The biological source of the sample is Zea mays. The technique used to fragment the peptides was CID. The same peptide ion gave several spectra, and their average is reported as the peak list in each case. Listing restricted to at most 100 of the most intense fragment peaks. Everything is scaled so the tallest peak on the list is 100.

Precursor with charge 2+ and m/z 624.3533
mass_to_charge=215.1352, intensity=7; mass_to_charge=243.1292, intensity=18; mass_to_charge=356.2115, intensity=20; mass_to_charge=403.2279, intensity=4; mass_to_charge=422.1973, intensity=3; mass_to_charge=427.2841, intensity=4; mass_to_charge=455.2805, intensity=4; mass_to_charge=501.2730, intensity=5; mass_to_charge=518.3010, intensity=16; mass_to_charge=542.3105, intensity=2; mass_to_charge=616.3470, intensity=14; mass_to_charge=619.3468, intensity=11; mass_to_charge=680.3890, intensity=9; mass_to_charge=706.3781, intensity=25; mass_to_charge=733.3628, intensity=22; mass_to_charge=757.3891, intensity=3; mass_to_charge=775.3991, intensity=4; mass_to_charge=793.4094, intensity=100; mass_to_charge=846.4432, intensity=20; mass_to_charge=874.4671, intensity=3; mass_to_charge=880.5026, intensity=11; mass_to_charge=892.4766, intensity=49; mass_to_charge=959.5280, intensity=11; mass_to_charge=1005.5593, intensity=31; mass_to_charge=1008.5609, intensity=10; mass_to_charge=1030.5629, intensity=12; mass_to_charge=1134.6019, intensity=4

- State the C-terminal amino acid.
  It is arginine (R).

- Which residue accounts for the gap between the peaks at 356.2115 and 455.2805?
  The interval measures 99.0690 and matches valine (V), residue mass 99.0684.

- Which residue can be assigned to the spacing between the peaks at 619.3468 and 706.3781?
  Peak-to-peak difference 87.0313; matches serine (S), residue mass 87.0320.

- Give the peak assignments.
  518.3010	y4+
619.3468	y5+
706.3781	y6+
793.4094	y7+
892.4766	y8+
1005.5593	y9+
1134.6019	y10+
243.1292	b2+
356.2115	b3+
455.2805	b4+
542.3105	b5+
501.2730	y4-NH3+
775.3991	y7-H2O+
874.4671	y8-H2O+
215.1352	a2+
427.2841	a4+

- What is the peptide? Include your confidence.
  LELVSSTPFVR, probability 99%

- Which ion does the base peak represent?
  m/z 793.4094 is due to y7+, that is, the last 7 residues (SSTPFVR), charge 1+.

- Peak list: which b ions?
  b2, b3, b4 and b5.

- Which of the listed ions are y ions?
  y4, y5, y6, y7, y8, y9 and y10.